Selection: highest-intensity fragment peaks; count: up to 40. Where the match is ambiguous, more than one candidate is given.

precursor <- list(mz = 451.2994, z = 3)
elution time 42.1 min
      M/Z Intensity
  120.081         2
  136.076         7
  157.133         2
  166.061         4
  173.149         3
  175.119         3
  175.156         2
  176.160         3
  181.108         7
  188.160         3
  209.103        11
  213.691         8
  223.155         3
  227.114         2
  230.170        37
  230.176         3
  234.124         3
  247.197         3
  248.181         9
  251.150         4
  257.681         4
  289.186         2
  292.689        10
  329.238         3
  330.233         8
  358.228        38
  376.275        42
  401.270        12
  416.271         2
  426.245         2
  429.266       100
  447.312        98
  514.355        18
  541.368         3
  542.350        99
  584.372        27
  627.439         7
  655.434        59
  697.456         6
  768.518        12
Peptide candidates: {"(+229.16)-QAILLHAK(+229.16)": 0.99}
Chemical formula: C57[13C]8H112N14[15N]2O14; Theoretical neutral mass: 1350.8753 Da; Error: +0.8 ppm; Explained intensity: 89%; Bond coverage: 7 of 7; Protein: Dephospho-CoA kinase domain-containing protein (Dcakd, Q8BHC4); Stretches of unproven order: none
Fragment annotation:
m/z 376.275: y1
m/z 447.312: y2
m/z 584.372: y3
m/z 292.689: y3(2+)
m/z 697.456: y4
m/z 358.228: b1
m/z 429.266: b2
m/z 542.350: b3
m/z 655.434: b4
m/z 768.518: b5
m/z 330.233: a1
m/z 401.270: a2
m/z 514.355: a3
m/z 627.439: a4
m/z 181.108: HA-CO internal
m/z 209.103: HA internal
m/z 223.155: LH-CO internal
m/z 251.150: LH internal
m/z 230.170: intact tag

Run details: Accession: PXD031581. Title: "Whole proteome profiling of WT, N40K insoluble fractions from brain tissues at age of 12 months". Organism: Mus musculus. Conditions of this sample: run type: fraction series; material: hippocampus; time: 12 months of age; extract: RIPA-insoluble fraction (8 M urea, 2% SDS); tmt mix: wild type and N40K transgenic; fraction: 29. Proteolytic enzyme: trypsin. The instrument in this experiment was Q Exactive HF; ions were fragmented by HCD.